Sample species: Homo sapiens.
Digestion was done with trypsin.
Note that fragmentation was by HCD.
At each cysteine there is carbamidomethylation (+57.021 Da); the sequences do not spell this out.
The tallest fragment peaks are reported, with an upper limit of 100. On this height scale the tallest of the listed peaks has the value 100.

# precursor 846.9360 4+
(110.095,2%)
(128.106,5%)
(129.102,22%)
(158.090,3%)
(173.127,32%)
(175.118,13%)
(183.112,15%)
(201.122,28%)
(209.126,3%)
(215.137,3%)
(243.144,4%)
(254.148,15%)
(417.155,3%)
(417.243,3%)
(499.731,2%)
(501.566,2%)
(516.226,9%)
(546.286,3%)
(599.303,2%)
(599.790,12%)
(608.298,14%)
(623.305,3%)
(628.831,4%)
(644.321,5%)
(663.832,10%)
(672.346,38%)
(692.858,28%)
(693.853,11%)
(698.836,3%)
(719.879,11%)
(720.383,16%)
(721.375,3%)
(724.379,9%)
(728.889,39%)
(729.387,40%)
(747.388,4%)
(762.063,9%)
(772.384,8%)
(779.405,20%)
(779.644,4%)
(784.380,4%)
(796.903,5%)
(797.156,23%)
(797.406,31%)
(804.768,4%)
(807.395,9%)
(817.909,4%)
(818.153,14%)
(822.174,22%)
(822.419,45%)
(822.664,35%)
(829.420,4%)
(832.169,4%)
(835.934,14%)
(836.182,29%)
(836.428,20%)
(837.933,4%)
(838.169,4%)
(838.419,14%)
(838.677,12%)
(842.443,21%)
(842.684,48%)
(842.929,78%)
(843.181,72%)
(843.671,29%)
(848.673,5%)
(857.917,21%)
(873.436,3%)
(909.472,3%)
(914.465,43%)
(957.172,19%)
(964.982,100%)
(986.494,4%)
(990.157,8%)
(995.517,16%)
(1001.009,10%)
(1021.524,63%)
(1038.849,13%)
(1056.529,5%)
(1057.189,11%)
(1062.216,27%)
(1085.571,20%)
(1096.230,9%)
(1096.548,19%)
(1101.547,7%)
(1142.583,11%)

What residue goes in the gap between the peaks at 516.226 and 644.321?
The spacing comes out at 128.095. That corresponds to lysine (K), residue mass 128.095.

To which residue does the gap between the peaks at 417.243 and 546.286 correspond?
The observed gap, 129.043, agrees with the residue mass of glutamate (E), 129.043.

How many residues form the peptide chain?
Length: 30 residues.

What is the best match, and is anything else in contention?
* VTAEDKGTGNKNKITITNDQNRLTPEEIER - very strong

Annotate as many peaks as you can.
964.98 -> y16^2+; 842.93 -> precursor-NH3^4+ 13C; 843.18 -> precursor-NH3^4+ 13C2; 1021.52 -> y17^2+; 842.68 -> precursor-NH3^4+; 914.47 -> y15^2+; 729.39 -> b14^2+ 13C; 728.89 -> b14^2+; 672.35 -> b13^2+; 173.13 -> a2; 201.12 -> b2; 692.86 -> y11^2+; 1062.22 -> y28^3+; 857.92 -> y14^2+; 779.41 -> b15^2+; 1085.57 -> y18^2+; 957.17 -> y25^3+; 995.52 -> y26^3+; 720.38 -> b14-H2O^2+ 13C; 254.15 -> b3-H2O; 183.11 -> b2-H2O; 608.30 -> b12^2+; 175.12 -> y1; 599.79 -> b12-NH3^2+; 1142.58 -> y19^2+; 719.88 -> b14-H2O^2+; 1001.01 -> b19^2+; 663.83 -> b13-NH3^2+; 516.23 -> b5; 807.40 -> y13^2+; 762.06 -> y19^3+; 990.16 -> b27^3+; 772.38 -> y6; 1101.55 -> b11; 796.90 -> y28^4+; 1056.53 -> b20-NH3^2+; 644.32 -> b6; 804.77 -> y20^3+; 243.14 -> internal-NK; 628.83 -> y10^2+; 784.38 -> b8-H2O; 417.24 -> y3; 546.29 -> y4; 215.14 -> internal-IT; 158.09 -> y1-NH3; 209.13 -> y3^2+